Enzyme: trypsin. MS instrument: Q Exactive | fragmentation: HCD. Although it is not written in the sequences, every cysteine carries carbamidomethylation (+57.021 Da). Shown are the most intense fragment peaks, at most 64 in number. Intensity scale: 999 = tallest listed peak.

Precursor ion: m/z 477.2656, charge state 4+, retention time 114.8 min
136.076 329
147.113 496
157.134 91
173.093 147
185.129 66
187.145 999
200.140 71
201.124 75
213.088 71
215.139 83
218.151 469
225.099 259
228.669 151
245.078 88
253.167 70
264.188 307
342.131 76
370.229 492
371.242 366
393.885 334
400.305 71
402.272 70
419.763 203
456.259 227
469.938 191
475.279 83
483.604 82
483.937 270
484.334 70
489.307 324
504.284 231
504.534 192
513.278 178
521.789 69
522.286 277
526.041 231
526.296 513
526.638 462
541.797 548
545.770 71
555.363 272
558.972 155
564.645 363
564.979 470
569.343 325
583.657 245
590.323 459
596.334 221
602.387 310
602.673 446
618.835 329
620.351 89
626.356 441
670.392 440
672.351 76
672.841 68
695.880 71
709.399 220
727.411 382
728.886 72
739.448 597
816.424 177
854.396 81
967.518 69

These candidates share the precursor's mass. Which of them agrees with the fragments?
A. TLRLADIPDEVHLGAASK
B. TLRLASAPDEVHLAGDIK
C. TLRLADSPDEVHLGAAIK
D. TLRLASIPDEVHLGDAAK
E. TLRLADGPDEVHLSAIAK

Candidate E, TLRLADGPDEVHLSAIAK.

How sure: confident
Matched peaks: 147.113: y1 | 157.134: LA-CO internal | 185.129: LA internal | 187.145: a2 | 200.140: y2-H2O | 201.124: y2-NH3 | 213.088: PD internal | 215.139: b2 | 218.151: y2 | 245.078: DE internal | 342.131: PDE internal | 370.229: y7 2+ | 371.242: b3 | 393.885: y11 3+ | 402.272: y4 | 419.763: y8 2+ | 456.259: RLAD internal | 475.279: y9-H2O 2+ | 489.307: y5 | 541.797: y10 2+ | 555.363: b5 | 564.645: y16 3+ | 564.979: y16 3+ iso1 | 590.323: y11 2+ | 602.387: y6 | 618.835: y12 2+ | 670.392: b6 | 709.399: b7-H2O | 727.411: b7 | 739.448: y7